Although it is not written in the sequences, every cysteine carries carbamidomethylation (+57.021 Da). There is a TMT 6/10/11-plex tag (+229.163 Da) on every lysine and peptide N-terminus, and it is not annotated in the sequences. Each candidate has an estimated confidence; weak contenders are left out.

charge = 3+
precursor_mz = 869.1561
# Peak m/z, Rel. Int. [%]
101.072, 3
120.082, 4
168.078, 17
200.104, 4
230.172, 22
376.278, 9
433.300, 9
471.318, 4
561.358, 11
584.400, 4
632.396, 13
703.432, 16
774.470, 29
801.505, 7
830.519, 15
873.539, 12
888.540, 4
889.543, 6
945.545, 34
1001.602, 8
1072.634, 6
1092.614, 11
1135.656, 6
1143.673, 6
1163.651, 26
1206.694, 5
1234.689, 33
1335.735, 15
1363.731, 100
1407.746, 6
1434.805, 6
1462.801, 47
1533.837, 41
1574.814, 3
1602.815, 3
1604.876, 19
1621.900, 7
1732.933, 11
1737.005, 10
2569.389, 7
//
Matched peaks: {"433.300": "y2", "561.358": "y3", "632.396": "y4", "703.432": "y5", "774.470": "y6", "873.539": "y7", "1001.602": "y8", "1072.634": "y9", "1143.673": "y10", "830.519": "b3", "945.545": "b4", "1092.614": "b5", "1163.651": "b6", "1234.689": "b7", "1363.731": "b8", "1462.801": "b9", "1533.837": "b10", "1604.876": "b11", "1732.933": "b12", "1135.656": "a6", "1206.694": "a7", "1335.735": "a8", "1434.805": "a9", "200.104": "internal AQ", "101.072": "imm Q", "120.082": "imm F", "230.172": "cleaved tag"}
Putative IDs:
1. KQDDFAAEVAAQVAAAQKG (99%)
Molecular formula: C106[13C]12H192N27[15N]3O35
Explained intensity: 86%
Bond coverage: 15 of 18
Species: Cupriavidus necator
Neutral mass: 2604.446 Da

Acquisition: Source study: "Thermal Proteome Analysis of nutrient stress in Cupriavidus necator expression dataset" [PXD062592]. Organism: Cupriavidus necator H16. Sample details: strain: H16; material: cells. The proteins were cleaved with trypsin. Instrument for these spectra: Q Exactive. Where isotope peaks gave a fragment's charge, it was converted to its singly charged m/z.